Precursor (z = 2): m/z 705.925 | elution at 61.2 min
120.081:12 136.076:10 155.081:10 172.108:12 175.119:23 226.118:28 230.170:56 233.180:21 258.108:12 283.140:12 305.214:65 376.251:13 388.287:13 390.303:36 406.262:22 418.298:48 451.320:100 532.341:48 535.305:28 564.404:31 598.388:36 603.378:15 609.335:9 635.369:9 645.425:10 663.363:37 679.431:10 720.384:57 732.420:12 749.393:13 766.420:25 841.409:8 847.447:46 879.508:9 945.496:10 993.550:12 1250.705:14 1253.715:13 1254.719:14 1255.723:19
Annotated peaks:
305.214,intact tag
390.303,a1
418.298,b1
451.320,y1
532.341,b2
564.404,y2
603.378,b3
679.431,y3
732.420,b4
847.447,b5
879.508,y5
993.550,y6
Candidate: (+304.21)-LNAEDIK(+304.21) (99%)
Chemical formula: C50[13C]14H109N11[15N]4O19
Cleavages seen: 6 of 6
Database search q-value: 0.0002
Species: Rattus norvegicus
Observed mass: 1409.835 Da

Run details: Organism: Rattus norvegicus. The sample: strain: Wistar (RjHan:WI), male; material: liver; fraction: 2. Digestion of the proteins employed trypsin. MS2 spectra: HCD, acquired on Q Exactive HF.